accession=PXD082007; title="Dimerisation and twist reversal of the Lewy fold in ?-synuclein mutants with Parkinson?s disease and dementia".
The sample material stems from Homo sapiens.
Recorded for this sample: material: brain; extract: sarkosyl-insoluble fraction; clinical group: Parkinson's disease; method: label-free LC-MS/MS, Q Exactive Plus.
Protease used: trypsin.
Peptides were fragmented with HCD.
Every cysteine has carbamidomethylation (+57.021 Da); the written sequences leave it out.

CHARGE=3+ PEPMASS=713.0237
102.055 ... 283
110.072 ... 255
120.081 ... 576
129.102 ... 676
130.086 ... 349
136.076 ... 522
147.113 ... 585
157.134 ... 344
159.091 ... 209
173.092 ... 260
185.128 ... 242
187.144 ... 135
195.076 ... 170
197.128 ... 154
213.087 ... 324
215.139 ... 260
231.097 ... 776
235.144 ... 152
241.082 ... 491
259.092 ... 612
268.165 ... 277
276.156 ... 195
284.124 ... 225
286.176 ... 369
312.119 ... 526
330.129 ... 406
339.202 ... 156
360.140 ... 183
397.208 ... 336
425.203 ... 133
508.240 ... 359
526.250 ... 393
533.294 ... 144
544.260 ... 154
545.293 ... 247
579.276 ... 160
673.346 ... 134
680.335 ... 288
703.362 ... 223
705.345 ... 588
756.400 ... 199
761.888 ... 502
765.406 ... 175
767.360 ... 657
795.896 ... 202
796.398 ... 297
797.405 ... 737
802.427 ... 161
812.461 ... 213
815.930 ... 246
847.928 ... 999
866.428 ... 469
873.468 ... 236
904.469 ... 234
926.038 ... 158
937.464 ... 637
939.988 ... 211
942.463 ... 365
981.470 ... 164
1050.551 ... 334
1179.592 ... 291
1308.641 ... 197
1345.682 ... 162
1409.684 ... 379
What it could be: {"EEALTAITEELAVSM[+15.9949]KEEK": "99%"}
Calculated mass: 2136.0508 Da
Mass error: -0.7 ppm
Bonds covered: 15 of 18
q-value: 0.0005
Source protein: Neurofilament medium polypeptide (NEFM, P07197)
Residues: 470-488
Species: Homo sapiens
Precursor neutral mass: 2136.049 Da
Peptide ends: one end was not made by the enzyme
Residues the ladder does not order: S14-M15, K16-E17
Ion assignments:
* 147.11 = y1 +K
* 276.16 = y2 +E
* 533.29 = y4 +KE
* 767.36 = y6 +SM[+15.9949]
* 866.43 = y7 +V
* 937.46 = y8 +A
* 1050.55 = y9 +L
* 1179.59 = y10 +E
* 1308.64 = y11 +E
* 1409.68 = y12 +T
* 705.35 = y12++
* 761.89 = y13++ +I
* 797.41 = y14++ +A
* 847.93 = y15++ +T
* 904.47 = y16++ +L
* 939.99 = y17++ +A
* 259.09 = b2 +EE
* 330.13 = b3 +A
* 544.26 = b5 +LT
* 129.10 = y1-H2O
* 130.09 = y1-NH3
* 703.36 = y6-CH4SO
* 802.43 = y7-CH4SO
* 873.47 = y8-CH4SO
* 1345.68 = y12-CH4SO
* 673.35 = y12-CH4SO++
* 765.41 = y14-CH4SO++
* 815.93 = y15-CH4SO++
* 241.08 = b2-H2O
* 312.12 = b3-H2O
* 425.20 = b4-H2O
* 526.25 = b5-H2O
* 102.06 = a1
* 231.10 = a2
* 157.13 = internal AL-CO
* 173.09 = internal TA
* 185.13 = internal AL
* 187.14 = internal LT-CO
* 197.13 = internal LT-H2O
* 215.14 = internal LT
* 268.17 = internal ALT-H2O
* 286.18 = internal ALT
* 360.14 = internal TEE